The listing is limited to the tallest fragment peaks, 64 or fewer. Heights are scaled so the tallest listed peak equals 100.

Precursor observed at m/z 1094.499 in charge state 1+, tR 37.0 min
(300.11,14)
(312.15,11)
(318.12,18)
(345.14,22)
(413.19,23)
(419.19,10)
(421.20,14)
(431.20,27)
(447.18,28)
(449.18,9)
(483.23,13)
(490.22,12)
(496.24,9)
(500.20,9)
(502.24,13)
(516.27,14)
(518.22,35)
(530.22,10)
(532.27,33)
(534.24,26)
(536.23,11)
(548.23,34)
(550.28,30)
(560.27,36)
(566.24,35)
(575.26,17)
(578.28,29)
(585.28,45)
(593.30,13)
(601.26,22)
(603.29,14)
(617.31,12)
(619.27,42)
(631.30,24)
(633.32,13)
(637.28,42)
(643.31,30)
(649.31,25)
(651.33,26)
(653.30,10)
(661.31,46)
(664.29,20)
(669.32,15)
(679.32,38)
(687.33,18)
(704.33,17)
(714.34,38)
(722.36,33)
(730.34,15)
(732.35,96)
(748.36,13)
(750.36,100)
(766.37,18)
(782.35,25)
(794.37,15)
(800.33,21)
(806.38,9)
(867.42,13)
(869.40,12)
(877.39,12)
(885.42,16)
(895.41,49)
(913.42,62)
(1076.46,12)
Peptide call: LTDTFTAYY
Assignment confidence: 99%
Close rivals: -
Elemental formula: C52H71N9O17 | Calculated monoisotopic mass: 1093.4968 Da | Intensity explained: 41% | Backbone bonds with an ion: 5 of 8 | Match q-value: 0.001 | Neutral mass: 1093.492 Da | Residues whose order the peaks leave open: L1-T4
Ion assignments: 750.36 [b7]; 732.35 [b7-H2O]; 913.42 [b8]; 895.41 [b8-H2O]; 661.31 [b6-H2O]; 679.32 [b6]; 560.27 [b5-H2O]; 722.36 [a7]; 550.28 [a5]; 578.28 [b5]; 651.33 [a6]; 345.14 [y2]; 664.29 [y5]; 318.12 [internal TDT]; 885.42 [a8]; 421.20 [internal TFTA]; 300.11 [internal TDT-H2O]

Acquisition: The sample analysed here came from Homo sapiens. Sample details: material: pleural effusion cells; clinical group: epithelioid malignant pleural mesothelioma; extract: HLA class I peptides (W6/32 immunoprecipitation). Peptides analyzed as is, no protease digest. The instrument was Bruker Daltonics timsTOF series.